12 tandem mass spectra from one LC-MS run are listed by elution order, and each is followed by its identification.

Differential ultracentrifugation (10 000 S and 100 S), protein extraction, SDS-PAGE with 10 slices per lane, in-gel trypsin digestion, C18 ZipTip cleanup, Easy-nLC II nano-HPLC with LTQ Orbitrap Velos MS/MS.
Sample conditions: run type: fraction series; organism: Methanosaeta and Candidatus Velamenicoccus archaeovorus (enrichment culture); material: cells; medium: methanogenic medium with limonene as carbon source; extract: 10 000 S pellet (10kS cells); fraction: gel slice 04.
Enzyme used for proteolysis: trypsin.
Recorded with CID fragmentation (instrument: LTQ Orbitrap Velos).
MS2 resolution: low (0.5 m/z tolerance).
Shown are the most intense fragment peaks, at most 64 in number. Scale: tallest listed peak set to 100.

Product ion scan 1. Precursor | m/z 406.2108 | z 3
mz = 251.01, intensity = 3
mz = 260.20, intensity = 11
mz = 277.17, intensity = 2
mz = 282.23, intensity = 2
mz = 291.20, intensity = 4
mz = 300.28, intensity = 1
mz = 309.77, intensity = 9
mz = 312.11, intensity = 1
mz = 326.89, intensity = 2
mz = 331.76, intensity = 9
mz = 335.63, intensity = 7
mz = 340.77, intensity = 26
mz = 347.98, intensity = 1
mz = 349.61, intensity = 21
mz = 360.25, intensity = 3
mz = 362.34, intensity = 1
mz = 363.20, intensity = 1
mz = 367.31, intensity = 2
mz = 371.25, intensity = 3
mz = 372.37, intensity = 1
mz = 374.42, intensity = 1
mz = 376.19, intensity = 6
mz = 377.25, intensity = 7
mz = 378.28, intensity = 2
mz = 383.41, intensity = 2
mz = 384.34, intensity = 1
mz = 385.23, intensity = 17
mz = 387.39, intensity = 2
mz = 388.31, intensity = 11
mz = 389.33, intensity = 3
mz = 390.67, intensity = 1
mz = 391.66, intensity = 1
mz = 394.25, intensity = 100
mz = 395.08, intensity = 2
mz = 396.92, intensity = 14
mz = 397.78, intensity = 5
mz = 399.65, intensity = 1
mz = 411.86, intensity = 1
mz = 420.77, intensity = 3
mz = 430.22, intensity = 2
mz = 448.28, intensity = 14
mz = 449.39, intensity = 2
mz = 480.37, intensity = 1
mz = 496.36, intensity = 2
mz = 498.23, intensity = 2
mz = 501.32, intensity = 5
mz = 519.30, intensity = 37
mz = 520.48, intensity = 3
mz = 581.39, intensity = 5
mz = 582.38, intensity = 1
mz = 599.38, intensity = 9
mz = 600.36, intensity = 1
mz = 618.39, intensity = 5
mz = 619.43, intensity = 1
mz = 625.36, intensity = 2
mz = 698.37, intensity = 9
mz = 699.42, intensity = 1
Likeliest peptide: AHTTSTVAATEK (firm, 99%)
Elemental formula: C50H85N15O20
Precursor mass error: +0.9 ppm
Order not shown by the fragments: A1-T6, T10-K12
Marked peaks:
y5^2: 260.20
b6-H2O^2: 291.20
y6^2: 309.77
b7-H2O^2: 340.77
b7^2: 349.61
y3: 377.25
y3 iso1: 378.28
b8^2: 385.23
b9^2: 420.77
y4: 448.28
y4 iso1: 449.39
y5-H2O: 501.32
y5: 519.30
y5 iso1: 520.48
b6-H2O: 581.39
b6-H2O iso1: 582.38
b6: 599.38
b6 iso1: 600.36
y6: 618.39
y6 iso1: 619.43
b7: 698.37
b7 iso1: 699.42

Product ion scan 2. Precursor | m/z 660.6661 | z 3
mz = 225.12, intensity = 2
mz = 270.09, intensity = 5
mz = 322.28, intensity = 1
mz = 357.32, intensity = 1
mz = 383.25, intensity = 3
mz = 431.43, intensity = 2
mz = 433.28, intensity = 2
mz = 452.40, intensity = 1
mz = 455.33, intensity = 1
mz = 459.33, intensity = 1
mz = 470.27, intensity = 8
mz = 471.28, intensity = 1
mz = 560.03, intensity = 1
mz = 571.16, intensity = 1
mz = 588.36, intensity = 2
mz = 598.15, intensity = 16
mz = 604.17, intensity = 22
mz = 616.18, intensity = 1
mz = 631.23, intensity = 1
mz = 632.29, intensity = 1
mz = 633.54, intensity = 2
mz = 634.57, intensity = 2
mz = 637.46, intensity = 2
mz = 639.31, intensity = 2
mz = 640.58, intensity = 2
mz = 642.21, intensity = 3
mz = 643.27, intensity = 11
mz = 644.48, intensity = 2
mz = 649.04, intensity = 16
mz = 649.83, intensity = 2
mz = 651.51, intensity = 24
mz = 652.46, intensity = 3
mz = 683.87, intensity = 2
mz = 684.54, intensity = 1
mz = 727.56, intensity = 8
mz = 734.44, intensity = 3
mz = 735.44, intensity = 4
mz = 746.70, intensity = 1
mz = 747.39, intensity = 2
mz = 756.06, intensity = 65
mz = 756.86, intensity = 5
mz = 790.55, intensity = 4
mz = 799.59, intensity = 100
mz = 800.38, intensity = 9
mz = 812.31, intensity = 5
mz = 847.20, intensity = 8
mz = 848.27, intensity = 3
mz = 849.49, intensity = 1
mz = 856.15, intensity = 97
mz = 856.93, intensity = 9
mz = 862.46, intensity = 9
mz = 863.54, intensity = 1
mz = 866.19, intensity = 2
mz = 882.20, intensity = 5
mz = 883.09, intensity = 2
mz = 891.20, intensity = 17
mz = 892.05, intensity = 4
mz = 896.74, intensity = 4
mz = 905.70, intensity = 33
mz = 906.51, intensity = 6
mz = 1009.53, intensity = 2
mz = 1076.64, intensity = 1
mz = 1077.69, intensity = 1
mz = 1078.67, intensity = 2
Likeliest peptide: GLVLSGSYEIAGGPM[+15.9949]GGDKR (good, 90%)
Elemental formula: C84H138N24O29S
Precursor mass error: -0.9 ppm
Order not shown by the fragments: G1-L2, Y8-P14, M15-R20
Marked peaks:
b3: 270.09
b4: 383.25
b5: 470.27
b5 iso1: 471.28
y18-H2O^3: 598.15
y18^3: 604.17
b14^2: 651.51
y13^2: 683.87
y14^2: 727.56
y15^2: 756.06
y16-H2O^2: 790.55
y16^2: 799.59
y17^2: 856.15
y18^2: 905.70

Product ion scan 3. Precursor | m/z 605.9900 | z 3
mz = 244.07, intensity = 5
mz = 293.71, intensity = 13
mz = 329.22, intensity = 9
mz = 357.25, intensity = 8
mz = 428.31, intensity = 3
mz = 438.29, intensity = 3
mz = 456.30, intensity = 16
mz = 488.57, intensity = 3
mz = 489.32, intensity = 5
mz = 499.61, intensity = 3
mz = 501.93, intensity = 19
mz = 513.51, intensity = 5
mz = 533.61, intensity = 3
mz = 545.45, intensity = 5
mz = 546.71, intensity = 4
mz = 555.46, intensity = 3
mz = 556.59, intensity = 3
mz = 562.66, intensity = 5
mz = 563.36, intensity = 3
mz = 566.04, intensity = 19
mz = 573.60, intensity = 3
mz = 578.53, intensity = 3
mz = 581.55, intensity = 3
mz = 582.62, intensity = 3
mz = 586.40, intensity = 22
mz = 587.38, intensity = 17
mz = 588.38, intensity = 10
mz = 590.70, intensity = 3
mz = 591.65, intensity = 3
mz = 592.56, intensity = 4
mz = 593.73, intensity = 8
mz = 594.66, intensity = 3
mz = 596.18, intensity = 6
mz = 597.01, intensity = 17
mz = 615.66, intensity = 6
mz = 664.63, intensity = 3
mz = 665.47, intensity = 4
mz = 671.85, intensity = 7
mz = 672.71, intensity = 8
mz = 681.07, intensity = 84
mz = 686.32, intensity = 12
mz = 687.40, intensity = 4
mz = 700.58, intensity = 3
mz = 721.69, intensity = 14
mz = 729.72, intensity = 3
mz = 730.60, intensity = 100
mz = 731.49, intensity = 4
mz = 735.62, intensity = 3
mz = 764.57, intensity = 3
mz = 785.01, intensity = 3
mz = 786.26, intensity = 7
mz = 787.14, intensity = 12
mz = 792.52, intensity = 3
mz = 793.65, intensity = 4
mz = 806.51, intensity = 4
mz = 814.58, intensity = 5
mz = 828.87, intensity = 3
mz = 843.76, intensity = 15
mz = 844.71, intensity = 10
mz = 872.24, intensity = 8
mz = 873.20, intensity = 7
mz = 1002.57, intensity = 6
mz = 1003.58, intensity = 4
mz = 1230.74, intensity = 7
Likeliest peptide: AGDIVMVKPVGYPWGAR (firm, 99%)
Elemental formula: C84H130N22O21S
Precursor mass error: -1.1 ppm
Order not shown by the fragments: A1-D3, M6-V7, P9-V10, G11-Y12, W14-R17
Marked peaks:
b3: 244.07
y5^2: 293.71
a4: 329.22
b4: 357.25
a5: 428.31
b5-H2O: 438.29
b5 or b9^2: 456.30
y4: 489.32
y9^2: 501.93
y10^2: 566.04
y5: 586.40
b13^2: 664.63
y12^2: 681.07
b7: 686.32
b7 iso1: 687.40
y13^2: 730.60
y14^2: 787.14
y7: 806.51
b8: 814.58
y9: 1002.57
y9 iso1: 1003.58
b12: 1230.74

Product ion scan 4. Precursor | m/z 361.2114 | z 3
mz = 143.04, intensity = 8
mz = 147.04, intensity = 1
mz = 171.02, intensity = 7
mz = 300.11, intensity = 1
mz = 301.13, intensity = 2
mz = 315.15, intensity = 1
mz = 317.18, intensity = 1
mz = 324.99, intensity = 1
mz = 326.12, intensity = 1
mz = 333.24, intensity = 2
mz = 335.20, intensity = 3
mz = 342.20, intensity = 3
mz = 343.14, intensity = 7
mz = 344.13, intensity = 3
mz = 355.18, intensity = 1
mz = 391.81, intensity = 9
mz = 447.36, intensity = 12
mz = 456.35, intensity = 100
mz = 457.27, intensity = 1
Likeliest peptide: GLEILHMIR (good, 90%)
Elemental formula: C48H84N14O12S
Precursor mass error: +0.9 ppm
Order not shown by the fragments: G1-L2, L5-R9
Marked peaks:
a2: 143.04
b2: 171.02
y5^2: 335.20
y6^2: 391.81
y7-H2O^2: 447.36
y7^2: 456.35

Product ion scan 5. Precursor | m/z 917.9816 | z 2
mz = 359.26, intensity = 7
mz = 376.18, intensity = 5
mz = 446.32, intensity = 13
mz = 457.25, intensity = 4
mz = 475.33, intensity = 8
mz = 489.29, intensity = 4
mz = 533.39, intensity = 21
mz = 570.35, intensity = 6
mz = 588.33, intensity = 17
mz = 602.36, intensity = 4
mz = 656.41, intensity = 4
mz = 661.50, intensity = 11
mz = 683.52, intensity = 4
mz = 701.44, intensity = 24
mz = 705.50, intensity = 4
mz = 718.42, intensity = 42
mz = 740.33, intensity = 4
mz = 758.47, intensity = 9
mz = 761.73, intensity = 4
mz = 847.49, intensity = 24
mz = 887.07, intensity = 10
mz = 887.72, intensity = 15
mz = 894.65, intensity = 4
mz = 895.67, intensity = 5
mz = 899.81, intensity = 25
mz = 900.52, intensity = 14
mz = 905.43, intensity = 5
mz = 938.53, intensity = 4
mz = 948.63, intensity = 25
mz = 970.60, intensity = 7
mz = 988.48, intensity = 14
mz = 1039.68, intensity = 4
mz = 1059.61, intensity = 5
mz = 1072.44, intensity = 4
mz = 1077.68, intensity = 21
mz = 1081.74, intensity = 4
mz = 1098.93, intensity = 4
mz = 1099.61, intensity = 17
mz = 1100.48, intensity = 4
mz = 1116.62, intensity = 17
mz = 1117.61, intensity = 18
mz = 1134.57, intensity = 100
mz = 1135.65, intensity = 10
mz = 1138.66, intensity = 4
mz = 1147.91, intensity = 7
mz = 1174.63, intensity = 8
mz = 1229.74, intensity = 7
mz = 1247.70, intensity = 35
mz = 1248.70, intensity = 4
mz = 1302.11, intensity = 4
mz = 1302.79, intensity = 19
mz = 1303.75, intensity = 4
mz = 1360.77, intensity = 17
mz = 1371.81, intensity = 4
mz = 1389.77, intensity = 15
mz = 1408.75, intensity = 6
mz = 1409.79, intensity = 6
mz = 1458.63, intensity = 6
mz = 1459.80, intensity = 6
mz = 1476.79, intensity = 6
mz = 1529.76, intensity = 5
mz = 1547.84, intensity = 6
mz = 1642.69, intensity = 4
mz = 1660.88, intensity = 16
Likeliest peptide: EFVVILGETEGQSSAIR (firm, 99%)
Elemental formula: C80H131N21O28
Precursor mass error: +0.8 ppm
Order not shown by the fragments: E1-V3
Marked peaks:
y3: 359.26
b3: 376.18
y4: 446.32
b4-H2O: 457.25
b4: 475.33
y5: 533.39
b5-H2O: 570.35
b5: 588.33
y6: 661.50
b6-H2O: 683.52
b6: 701.44
y7: 718.42
b7: 758.47
y8: 847.49
b8: 887.72
y9: 948.63
b9-H2O: 970.60
b9: 988.48
y10-H2O: 1059.61
y10: 1077.68
b10-H2O: 1099.61
b10-H2O iso1: 1100.48
y11-H2O: 1116.62
b10: 1117.61
y11: 1134.57
y11 iso1: 1135.65
b11: 1174.63
y12-H2O: 1229.74
y12: 1247.70
y12 iso1: 1248.70
b12: 1302.79
b12 iso1: 1303.75
y13: 1360.77
b13-H2O: 1371.81
b13: 1389.77
b14: 1476.79
b15-H2O: 1529.76
b15: 1547.84
b16: 1660.88

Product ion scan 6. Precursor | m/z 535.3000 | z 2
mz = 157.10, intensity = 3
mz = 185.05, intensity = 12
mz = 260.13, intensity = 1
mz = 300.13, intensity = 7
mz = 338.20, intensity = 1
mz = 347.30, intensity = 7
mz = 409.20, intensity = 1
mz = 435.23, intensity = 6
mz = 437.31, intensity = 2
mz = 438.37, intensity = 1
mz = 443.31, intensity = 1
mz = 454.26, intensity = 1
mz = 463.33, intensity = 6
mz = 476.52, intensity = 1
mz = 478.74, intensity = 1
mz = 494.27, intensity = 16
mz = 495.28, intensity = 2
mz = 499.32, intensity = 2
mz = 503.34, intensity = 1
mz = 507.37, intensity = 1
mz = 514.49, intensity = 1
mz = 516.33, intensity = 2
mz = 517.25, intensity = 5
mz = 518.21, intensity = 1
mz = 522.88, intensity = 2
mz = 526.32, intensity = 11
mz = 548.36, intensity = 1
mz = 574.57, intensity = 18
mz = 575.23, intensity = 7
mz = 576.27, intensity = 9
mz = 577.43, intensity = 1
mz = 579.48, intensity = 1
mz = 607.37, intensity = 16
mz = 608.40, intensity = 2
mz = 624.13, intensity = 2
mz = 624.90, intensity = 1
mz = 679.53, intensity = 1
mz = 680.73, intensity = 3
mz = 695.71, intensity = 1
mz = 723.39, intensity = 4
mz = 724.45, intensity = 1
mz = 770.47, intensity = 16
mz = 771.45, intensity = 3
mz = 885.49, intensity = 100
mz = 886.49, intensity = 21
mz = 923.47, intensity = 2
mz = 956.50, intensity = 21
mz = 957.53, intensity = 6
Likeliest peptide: IADYLFSLK (firm, 99%)
Elemental formula: C52H80N10O14
Precursor mass error: -0.1 ppm
Order not shown by the fragments: S7-L8
Marked peaks:
a2: 157.10
b2: 185.05
b3: 300.13
y3: 347.30
a4: 435.23
b4: 463.33
y4: 494.27
y4 iso1: 495.28
precursor-H2O^2: 526.32
b5: 576.27
b5 iso1: 577.43
y5: 607.37
y5 iso1: 608.40
b6: 723.39
b6 iso1: 724.45
y6: 770.47
y6 iso1: 771.45
y7: 885.49
y7 iso1: 886.49
b8: 923.47
y8: 956.50
y8 iso1: 957.53

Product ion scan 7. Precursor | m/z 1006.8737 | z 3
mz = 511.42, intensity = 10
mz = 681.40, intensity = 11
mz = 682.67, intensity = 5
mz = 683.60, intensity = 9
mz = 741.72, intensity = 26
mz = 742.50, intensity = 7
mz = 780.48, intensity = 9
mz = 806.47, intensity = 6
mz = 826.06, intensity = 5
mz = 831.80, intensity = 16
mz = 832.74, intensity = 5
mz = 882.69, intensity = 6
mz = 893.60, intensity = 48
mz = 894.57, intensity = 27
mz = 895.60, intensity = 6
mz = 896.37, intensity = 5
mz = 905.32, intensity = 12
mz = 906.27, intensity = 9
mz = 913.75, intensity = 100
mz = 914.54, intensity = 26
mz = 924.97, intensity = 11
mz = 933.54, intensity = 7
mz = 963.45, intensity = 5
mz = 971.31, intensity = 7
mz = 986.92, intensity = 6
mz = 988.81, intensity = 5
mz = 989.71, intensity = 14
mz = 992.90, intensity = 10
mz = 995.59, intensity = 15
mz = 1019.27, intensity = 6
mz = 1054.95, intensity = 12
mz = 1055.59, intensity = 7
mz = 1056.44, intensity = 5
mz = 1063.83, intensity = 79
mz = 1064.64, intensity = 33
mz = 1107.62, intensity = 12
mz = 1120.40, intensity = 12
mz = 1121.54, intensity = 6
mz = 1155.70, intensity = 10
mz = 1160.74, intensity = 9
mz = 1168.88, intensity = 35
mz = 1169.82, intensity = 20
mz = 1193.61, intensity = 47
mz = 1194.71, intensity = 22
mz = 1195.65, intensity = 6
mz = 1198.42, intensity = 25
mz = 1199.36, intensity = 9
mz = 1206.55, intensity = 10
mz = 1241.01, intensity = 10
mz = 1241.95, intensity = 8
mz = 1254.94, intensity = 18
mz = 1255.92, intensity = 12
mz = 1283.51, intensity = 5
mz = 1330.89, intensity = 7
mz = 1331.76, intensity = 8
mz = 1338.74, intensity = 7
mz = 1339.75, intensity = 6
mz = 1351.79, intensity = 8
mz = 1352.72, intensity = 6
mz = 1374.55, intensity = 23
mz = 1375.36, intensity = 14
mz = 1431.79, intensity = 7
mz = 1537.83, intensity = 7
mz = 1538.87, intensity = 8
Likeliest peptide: VLQGERPLANDNTELGRFDLVGIPAAPR (firm, 99%)
Elemental formula: C132H216N40O41
Precursor mass error: -1.8 ppm
Order not shown by the fragments: V1-E5, P7-N10, N12-E14, G16-R17, F18-V21, P24-A25, P27-R28
Marked peaks:
y5: 511.42
y7: 681.40
b6: 683.60
y14^2: 741.72
y8 or b7: 780.48
b15^2: 826.06
y23^3: 831.80
y9 or b8: 893.60
y17^2: 913.75
y18^2: 971.31
y20^2 or b19^2: 1063.83
y21^2 or b20^2: 1120.40
y11: 1155.70
b21-H2O^2: 1160.74
y22^2: 1168.88
b11: 1193.61
b11 iso1: 1194.71
b22^2: 1198.42
b23^2: 1254.94
b25^2: 1338.74
y13-NH3: 1351.79
y13-NH3 iso1: 1352.72
b26^2: 1374.55
b14: 1537.83

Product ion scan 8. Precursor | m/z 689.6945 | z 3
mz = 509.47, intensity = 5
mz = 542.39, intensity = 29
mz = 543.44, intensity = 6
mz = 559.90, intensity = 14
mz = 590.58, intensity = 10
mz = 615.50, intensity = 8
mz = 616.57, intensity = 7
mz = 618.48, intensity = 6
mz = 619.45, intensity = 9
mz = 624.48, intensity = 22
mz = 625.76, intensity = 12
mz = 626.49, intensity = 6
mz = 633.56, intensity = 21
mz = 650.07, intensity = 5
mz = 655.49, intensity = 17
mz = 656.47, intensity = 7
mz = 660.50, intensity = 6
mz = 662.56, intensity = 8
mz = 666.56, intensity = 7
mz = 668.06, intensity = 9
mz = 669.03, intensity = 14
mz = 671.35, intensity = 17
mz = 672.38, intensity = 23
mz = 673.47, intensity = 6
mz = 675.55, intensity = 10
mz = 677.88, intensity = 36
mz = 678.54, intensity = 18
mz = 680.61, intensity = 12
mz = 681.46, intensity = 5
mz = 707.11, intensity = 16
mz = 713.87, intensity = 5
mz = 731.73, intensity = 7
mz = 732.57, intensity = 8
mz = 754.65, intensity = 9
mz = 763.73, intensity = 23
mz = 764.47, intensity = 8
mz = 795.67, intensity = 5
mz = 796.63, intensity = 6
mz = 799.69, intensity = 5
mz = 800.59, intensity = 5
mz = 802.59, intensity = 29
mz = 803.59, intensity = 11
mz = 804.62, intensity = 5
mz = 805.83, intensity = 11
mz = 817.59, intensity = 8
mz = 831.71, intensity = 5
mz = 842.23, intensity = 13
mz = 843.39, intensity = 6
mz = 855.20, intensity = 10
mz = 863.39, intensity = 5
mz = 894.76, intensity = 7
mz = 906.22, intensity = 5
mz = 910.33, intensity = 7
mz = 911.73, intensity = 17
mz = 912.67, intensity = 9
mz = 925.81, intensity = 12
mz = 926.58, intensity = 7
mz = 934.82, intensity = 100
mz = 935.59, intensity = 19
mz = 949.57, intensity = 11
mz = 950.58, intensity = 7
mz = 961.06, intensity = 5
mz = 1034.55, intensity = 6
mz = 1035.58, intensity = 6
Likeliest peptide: AQGQTRPDYTFFLPQGLK (firm, 99%)
Elemental formula: C95H143N25O27
Precursor mass error: +1.5 ppm
Order not shown by the fragments: A1-Q2, T5-Y9, P14-L17
Marked peaks:
b9^2: 509.47
y5: 542.39
y5 iso1: 543.44
b10^2: 559.90
b11-H2O^2 or b6-H2O: 624.48
b11^2: 633.56
y6: 655.49
y6 iso1: 656.47
b12^2: 707.11
b13^2: 763.73
y7: 802.59
y7 iso1: 803.59
y14^2: 842.23
y15^2: 906.22
y16^2: 934.82
y8: 949.57
y8 iso1: 950.58
b17^2: 961.06

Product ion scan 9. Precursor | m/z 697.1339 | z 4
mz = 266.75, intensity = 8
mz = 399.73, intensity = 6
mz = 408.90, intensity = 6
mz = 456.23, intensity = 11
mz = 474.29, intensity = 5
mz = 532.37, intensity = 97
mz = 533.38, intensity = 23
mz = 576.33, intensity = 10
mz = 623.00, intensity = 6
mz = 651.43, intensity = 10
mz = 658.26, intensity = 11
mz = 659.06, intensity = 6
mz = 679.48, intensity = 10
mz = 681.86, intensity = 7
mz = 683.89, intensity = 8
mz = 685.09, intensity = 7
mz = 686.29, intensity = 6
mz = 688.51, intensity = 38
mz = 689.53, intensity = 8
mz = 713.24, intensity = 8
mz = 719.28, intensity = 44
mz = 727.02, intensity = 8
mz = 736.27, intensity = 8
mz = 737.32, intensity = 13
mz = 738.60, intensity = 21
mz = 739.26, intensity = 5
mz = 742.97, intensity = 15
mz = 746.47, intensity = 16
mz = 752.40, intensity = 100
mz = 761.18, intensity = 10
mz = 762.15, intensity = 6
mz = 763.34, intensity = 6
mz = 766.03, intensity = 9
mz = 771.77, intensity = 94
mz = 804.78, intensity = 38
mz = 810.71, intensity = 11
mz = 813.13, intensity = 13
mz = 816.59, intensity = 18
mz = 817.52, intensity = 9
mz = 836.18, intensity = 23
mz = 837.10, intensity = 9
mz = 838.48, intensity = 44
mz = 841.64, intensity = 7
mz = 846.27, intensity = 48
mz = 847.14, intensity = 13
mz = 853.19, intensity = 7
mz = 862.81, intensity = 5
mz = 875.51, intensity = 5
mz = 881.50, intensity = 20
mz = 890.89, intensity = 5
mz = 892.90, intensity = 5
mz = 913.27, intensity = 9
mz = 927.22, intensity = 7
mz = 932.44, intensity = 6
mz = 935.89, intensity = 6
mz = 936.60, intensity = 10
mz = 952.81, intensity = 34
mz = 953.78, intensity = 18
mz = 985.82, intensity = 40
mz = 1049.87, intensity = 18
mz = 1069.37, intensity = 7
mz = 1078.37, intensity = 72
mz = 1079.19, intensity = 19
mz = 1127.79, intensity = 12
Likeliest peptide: SGETVVIGGLIKDQKEESVQGVPFLR (firm, 99%)
Elemental formula: C123H205N33O40
Precursor mass error: +1.6 ppm
Order not shown by the fragments: S1-G2, I7-V19, P23-R26
Marked peaks:
y4^2: 266.75
y7^2: 408.90
b5-H2O: 456.23
b5: 474.29
y4: 532.37
y4 iso1: 533.38
y6: 688.51
y6 iso1: 689.53
b21^3: 719.28
y20^3: 738.60
b22^3: 752.40
y21^3: 771.77
y22^3: 804.78
y7 or y14^2: 816.59
y23^3: 838.48
y24^3: 881.50
b18-H2O^2: 927.22
b19^2: 985.82
b20^2: 1049.87
b21^2: 1078.37
b22^2: 1127.79

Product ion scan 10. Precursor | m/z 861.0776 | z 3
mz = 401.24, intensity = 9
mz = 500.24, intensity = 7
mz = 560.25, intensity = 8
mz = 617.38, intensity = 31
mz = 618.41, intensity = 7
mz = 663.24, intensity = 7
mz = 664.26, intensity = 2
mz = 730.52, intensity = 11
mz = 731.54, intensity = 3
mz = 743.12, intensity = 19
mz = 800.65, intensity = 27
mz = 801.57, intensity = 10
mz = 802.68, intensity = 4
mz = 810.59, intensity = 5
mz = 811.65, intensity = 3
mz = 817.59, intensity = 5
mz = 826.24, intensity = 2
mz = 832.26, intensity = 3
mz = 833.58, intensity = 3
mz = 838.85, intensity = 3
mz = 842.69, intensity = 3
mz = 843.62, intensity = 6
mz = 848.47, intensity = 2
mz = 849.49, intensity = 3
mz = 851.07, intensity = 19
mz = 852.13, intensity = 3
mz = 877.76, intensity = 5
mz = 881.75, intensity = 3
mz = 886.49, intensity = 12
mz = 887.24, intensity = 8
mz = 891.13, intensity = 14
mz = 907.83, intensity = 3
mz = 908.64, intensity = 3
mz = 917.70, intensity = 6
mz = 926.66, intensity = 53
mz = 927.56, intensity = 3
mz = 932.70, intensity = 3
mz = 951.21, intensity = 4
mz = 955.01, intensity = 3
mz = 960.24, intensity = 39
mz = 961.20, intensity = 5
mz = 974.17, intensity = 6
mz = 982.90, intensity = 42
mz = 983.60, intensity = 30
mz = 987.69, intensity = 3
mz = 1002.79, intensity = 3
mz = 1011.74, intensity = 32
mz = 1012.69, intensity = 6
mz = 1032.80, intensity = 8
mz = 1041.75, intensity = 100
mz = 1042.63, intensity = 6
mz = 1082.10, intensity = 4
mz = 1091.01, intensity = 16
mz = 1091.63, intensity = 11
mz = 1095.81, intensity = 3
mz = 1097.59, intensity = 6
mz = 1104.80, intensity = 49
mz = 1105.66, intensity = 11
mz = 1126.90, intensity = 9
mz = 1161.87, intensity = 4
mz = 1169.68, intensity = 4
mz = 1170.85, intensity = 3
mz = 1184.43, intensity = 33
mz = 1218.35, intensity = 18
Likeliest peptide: DVDAVYFATDPDREGEAIGWNLK (firm, 99%)
Elemental formula: C115H169N29O39
Precursor mass error: -0.9 ppm
Order not shown by the fragments: D1-V2, P11-E14, G15-E16, N21-L22
Marked peaks:
b4: 401.24
b5: 500.24
y5: 617.38
y5 iso1: 618.41
y6: 730.52
y6 iso1: 731.54
y13^2: 743.12
y14^2: 800.65
y7: 801.57
y7 iso1: 802.68
b7: 810.59
b7 iso1: 811.65
y15^2: 851.07
y16^2: 886.49
b16^2: 891.13
b17^2: 926.66
y17^2: 960.24
b18^2: 982.90
y9: 987.69
b19^2: 1011.74
y18-H2O^2: 1032.80
y18^2: 1041.75
y19^2: 1091.01
b10: 1097.59
b20^2: 1104.80
y20^2: 1126.90
y21^2: 1184.43
b22^2: 1218.35

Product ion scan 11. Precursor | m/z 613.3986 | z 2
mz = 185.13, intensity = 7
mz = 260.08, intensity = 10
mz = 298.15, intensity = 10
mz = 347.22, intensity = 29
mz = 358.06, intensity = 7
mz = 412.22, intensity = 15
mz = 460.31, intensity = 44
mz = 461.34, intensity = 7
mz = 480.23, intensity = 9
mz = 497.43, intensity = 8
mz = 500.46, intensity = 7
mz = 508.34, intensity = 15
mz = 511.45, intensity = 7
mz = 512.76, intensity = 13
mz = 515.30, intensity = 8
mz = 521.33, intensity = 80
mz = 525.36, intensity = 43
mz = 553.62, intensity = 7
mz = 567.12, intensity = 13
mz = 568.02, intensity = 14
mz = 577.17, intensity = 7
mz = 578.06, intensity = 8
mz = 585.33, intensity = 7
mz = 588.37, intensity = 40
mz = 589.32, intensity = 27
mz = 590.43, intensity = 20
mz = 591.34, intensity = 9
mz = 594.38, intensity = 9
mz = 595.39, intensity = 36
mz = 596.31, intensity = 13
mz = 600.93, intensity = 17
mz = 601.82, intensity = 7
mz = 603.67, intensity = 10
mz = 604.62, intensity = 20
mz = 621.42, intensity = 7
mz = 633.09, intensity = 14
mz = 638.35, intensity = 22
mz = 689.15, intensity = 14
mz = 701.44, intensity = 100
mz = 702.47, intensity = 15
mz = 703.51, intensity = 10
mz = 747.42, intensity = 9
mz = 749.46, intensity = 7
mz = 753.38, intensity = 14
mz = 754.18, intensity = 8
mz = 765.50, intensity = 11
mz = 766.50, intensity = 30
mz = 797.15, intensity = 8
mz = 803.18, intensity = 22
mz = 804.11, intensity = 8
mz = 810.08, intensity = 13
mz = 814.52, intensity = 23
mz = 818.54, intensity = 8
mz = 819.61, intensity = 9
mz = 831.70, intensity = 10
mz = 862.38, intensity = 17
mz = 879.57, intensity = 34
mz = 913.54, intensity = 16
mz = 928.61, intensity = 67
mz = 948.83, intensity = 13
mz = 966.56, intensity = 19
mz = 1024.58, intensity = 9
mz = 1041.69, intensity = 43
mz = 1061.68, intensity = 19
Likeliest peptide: AIINLLQLSIK (firm, 99%)
Elemental formula: C57H104N14O15
Precursor mass error: +1.7 ppm
Order not shown by the fragments: I10-K11
Marked peaks:
b2: 185.13
y2: 260.08
b3: 298.15
y3: 347.22
b4: 412.22
y4: 460.31
y4 iso1: 461.34
b5-NH3: 508.34
y9^2: 521.33
b5: 525.36
y10^2: 578.06
y5: 588.37
precursor-H2O^2: 604.62
b6-NH3: 621.42
b6: 638.35
y6: 701.44
y6 iso1: 702.47
b7-NH3: 749.46
b7: 766.50
y7: 814.52
b8: 879.57
y8: 928.61
b9: 966.56
y9: 1041.69
b10-H2O: 1061.68

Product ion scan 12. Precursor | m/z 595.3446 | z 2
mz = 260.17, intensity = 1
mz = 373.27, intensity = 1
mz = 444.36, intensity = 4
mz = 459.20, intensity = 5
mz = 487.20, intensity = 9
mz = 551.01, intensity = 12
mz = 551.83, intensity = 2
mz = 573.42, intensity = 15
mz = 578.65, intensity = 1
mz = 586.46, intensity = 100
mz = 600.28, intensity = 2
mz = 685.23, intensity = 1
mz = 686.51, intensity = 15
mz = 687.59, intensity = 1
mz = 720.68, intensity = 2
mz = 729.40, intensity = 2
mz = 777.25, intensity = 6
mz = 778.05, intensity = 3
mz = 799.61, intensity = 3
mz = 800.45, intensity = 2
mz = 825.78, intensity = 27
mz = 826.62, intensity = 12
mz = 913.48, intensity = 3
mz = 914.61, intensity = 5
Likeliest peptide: QFDLLEAILK (firm, 99%)
Elemental formula: C56H92N12O16
Precursor mass error: -0.7 ppm
Order not shown by the fragments: Q1-F2, A7-K10
Marked peaks:
y4: 444.36
b4-NH3: 487.20
y5: 573.42
precursor-H2O^2: 586.46
y6: 686.51
y6 iso1: 687.59
b6-NH3: 729.40
y7: 799.61
b8-NH3: 913.48
y8: 914.61